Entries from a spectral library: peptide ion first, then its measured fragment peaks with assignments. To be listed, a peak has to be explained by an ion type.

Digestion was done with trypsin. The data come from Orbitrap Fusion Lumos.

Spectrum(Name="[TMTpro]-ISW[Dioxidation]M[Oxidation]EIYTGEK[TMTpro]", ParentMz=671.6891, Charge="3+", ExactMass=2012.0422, x=np.array([136.08, 237.12, 259.07, 265.12, 277.08, 305.21, 390.30, 418.30, 451.32, 505.33, 580.36, 637.38, 695.40, 723.40, 738.43, 806.44, 870.44, 883.48, 901.49, 935.48, 999.48, 1048.57, 1112.56]), intensity=np.array([55, 8, 5, 14, 22, 17, 5, 47, 96, 23, 35, 100, 26, 67, 58, 6, 20, 13, 45, 33, 75, 13, 21]), label=["imm(Y)", "int YT-CO", "int M[Oxidation]E-H2O", "int YT", "int M[Oxidation]E", "intact tag", "a1", "b1", "y1", "b2", "y2", "y3", "a3", "b3", "y4", "b4-CH4SO", "b4", "y5-H2O", "y5", "b5-CH4SO", "b5", "b6-CH4SO", "b6"])
Certainty: 90%